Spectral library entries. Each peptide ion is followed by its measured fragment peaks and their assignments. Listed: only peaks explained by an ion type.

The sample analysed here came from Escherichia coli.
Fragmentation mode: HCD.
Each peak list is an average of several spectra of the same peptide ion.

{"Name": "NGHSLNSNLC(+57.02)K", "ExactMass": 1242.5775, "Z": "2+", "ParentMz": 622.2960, "m_z": [86.097,87.055,101.107,110.071,129.102,130.086,133.043,147.113,291.121,292.101,307.143,309.130,396.162,420.228,536.761,537.254,735.345,848.428,1055.484], "h": [16,8,5,100,79,24,17,28,9,7,26,12,4,4,5,6,7,6,5], "label": ["imm L/I","a1","imm K","imm H","y1-18","y1-17","imm C(cam)","y1","b3-18","b3-17","y2","b3","b4","y3","y9^2","y9^2 iso1","y6","y7","y9-17"]}
Probability: 0.99

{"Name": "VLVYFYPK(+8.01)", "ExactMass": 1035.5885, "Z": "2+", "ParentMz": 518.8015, "m_z": [120.081,136.075,137.116,155.126,185.164,213.159,233.128,234.168,235.143,252.179,261.122,263.138,376.222,410.206,415.242,474.201,562.308,725.373,824.438], "h": [30,84,28,31,100,40,12,21,38,95,21,54,6,11,18,2,4,5,3], "label": ["imm F","imm Y","y1-18","y1","a2","b2","int YP-28","y2-18","int VY-28","y2","int YP","int VY","int LVY","int VYF","y3","int YFY","y4","y5","y6"]}
Probability: 0.99

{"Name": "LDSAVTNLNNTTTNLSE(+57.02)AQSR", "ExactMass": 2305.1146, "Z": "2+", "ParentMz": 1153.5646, "m_z": [175.119,229.119,258.145,262.151,298.139,316.150,329.183,359.193,369.177,373.172,387.187,390.210,458.260,461.246,468.246,486.257,569.297,587.305,647.312,648.304,683.336,684.320,701.344,734.344,814.429,847.430,961.477,1062.520,1163.571,1264.608,1378.661,1475.687,1492.699,1605.785,1719.830,1820.888,1821.868], "h": [33,19,19,32,21,25,11,19,54,38,38,29,19,51,9,19,17,10,34,9,12,13,16,100,21,37,46,50,64,45,53,25,90,33,32,51,35], "label": ["y1","b2","int SAV","y2","b3-18","b3","int TNL","a4","b4-18","int DSAV","b4","y3","a5","y4","b5-18","b5","b6-18","b6","y5","y5 iso1","b7-18","b7-17","b7","y6","b8","y7","y8","y9","y10","y11","y12","y13-17","y13","y14","y15","y16","y16 iso1"]}
Probability: 0.99